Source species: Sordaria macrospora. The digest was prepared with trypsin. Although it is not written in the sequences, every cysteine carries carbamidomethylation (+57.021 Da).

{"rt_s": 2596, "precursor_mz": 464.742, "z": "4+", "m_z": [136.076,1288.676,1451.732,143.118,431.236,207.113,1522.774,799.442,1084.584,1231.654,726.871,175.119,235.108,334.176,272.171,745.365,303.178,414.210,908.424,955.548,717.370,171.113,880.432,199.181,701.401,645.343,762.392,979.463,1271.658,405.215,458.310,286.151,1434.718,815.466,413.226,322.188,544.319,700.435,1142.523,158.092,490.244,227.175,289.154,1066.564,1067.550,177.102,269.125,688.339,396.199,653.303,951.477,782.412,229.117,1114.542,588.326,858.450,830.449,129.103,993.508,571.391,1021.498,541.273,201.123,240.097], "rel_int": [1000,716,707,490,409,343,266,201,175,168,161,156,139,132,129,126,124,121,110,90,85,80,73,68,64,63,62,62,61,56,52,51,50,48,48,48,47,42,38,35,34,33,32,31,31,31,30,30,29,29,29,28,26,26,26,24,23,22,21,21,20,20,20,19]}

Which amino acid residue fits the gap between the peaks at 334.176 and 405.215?
The observed gap, 71.039, agrees with the residue mass of alanine (A), 71.037.

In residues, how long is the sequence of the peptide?
The peptide has 16 residues.

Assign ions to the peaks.
- y1, 175.119
- y2, 303.178
- y3, 431.236
- y4, 544.319
- y7, 799.442
- y8, 955.548
- y9, 1084.584
- y10, 1231.654
- y11, 1288.676
- y12, 1451.732
- y13, 1522.774
- b2, 171.113
- b3, 334.176
- b4, 405.215
- y1-17, 158.092
- y2-17, 286.151
- y3-18, 413.226
- y3-17, 414.210
- y7-17, 782.412
- y9-17, 1067.550
- y11-17, 1271.658
- y12-17, 1434.718
- y12-18^2+, 717.370
- a2, 143.118
- YA-28 internal, 207.113
- YA internal, 235.108
- GFER internal, 490.244
- Imm-Y, 136.076

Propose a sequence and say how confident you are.
GIYAYGFERPSAIQQR (confidence 0.99)